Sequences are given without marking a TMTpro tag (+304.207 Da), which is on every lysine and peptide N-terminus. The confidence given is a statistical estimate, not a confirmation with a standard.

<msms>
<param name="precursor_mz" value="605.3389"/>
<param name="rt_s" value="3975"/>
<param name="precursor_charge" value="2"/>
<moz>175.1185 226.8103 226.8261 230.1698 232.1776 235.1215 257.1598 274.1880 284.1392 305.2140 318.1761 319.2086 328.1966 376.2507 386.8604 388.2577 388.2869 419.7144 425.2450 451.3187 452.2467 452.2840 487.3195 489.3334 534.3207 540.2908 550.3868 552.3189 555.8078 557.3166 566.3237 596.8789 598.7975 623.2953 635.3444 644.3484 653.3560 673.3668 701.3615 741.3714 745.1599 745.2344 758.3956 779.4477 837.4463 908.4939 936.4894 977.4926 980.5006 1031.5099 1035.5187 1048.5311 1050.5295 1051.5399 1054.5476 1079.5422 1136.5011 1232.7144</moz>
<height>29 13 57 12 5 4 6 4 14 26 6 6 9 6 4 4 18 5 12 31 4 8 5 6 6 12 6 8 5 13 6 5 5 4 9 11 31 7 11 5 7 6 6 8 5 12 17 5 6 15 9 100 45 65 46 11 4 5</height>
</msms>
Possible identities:
1) FNSPWVR, probability 0.98
Modifications: only the fixed ones
Formula: C51[13C]7H85N13[15N]2O13
Mass error: +0.5 ppm
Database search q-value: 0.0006
Order not fixed by the main ion series: P4-W5
Peak annotations: 175.1185 [y1], 257.1598 [y2-17], 274.1880 [y2], 305.2140 [intact tag], 452.2840 [b1], 540.2908 [y4-17], 557.3166 [y4], 566.3237 [b2], 635.3444 [b3-18], 644.3484 [y5], 653.3560 [b3], 741.3714 [y6-17], 758.3956 [y6], 908.4939 [a5], 936.4894 [b5]

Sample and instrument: Cleaved with trypsin. Instrument of acquisition: Orbitrap Fusion Lumos.